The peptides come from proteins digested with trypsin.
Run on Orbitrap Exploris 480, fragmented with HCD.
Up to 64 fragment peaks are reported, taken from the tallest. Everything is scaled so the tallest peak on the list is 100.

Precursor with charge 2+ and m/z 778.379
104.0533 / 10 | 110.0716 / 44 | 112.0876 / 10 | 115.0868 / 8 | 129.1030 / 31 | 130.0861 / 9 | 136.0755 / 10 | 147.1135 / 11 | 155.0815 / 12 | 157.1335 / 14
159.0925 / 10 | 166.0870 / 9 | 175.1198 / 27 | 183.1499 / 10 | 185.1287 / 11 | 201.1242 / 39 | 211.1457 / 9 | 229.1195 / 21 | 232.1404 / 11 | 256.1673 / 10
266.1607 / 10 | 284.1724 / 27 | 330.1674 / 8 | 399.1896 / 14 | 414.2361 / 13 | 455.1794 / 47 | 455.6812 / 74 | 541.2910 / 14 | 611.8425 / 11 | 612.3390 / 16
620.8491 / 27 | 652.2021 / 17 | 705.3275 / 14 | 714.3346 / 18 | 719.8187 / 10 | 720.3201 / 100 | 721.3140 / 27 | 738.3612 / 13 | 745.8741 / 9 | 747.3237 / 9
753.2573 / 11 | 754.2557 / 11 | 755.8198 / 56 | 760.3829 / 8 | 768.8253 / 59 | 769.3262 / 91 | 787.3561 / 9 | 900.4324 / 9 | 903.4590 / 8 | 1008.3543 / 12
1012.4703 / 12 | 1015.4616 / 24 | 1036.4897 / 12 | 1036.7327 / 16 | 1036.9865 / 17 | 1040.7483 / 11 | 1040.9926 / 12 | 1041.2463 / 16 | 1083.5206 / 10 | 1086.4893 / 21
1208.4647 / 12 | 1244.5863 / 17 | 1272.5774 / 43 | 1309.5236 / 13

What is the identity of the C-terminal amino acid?
Lysine (K)

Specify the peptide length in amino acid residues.
The peptide has 13 residues.

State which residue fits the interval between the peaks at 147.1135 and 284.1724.
The match is histidine (H): gap 137.0589, residue mass 137.0589.

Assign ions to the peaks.
- y1, 147.1135
- y2, 284.1724
- y4, 541.2910
- b7, 787.3561
- b8, 900.4324
- b9, 1015.4616
- b10, 1086.4893
- b11, 1272.5774
- b12 2+, 705.3275
- y1-H2O, 129.1030
- y1-NH3, 130.0861
- y2-H2O, 266.1607
- b7-H2O, 769.3262
- a11, 1244.5863
- internal-AAI, 256.1673
- immonium M, 104.0533
- immonium H, 110.0716
- immonium R-NH3, 112.0876
- immonium W, 159.0925

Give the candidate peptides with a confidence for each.
1. RDNMQAAIDAWHK (prob. 0.99)